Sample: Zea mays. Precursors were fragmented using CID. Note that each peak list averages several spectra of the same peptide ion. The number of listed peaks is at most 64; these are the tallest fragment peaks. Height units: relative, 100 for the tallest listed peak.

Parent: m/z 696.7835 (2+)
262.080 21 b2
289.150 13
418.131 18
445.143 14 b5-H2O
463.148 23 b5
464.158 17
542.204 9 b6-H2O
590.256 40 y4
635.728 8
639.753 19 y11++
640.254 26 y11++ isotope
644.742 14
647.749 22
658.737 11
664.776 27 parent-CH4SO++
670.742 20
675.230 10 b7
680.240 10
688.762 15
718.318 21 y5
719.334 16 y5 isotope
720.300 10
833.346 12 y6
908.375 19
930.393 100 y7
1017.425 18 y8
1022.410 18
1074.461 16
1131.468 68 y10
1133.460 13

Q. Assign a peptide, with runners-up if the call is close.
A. NM(ox)GGSPDQWDNR
Probability correct: 0.99